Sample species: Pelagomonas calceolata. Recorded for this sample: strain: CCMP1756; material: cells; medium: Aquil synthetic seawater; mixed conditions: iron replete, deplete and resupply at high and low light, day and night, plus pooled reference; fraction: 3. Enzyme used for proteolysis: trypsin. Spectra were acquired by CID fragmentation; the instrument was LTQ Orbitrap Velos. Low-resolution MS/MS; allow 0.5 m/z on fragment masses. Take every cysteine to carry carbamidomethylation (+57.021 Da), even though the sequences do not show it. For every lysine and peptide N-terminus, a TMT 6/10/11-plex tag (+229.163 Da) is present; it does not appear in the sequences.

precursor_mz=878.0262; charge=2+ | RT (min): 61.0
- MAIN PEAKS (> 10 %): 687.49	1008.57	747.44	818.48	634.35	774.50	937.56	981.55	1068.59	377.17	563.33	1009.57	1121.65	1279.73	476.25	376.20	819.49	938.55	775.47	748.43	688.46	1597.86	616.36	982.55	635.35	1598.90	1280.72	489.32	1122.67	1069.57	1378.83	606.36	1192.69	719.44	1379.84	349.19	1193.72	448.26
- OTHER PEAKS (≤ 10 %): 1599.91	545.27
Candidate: FVSAIAYSPTLK (prob. 99%)
Formula: C78[13C]8H137N15[15N]2O21
Theoretical neutral mass: 1754.0384 Da
Mass error: -0.3 ppm
Intensity explained: 95%
Backbone bonds with an ion: 10 of 11
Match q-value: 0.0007
Residues the ladder does not order: P9-T10
Marked peaks:
349.19 → a1
376.20 → y1
377.17 → b1
448.26 → a2
476.25 → b2
489.32 → y2
545.27 → b3-H2O
563.33 → b3
606.36 → a4
616.36 → b4-H2O
634.35 → b4
635.35 → b4 isotope
687.49 → y4
688.46 → y4 isotope
719.44 → a5
747.44 → b5
748.43 → b5 isotope
774.50 → y5
775.47 → y5 isotope
818.48 → b6
819.49 → b6 isotope
937.56 → y6
938.55 → y6 isotope
981.55 → b7
982.55 → b7 isotope
1008.57 → y7
1009.57 → y7 isotope
1068.59 → b8
1069.57 → b8 isotope
1121.65 → y8
1122.67 → y8 isotope
1192.69 → y9
1193.72 → y9 isotope
1279.73 → y10
1280.72 → y10 isotope
1378.83 → y11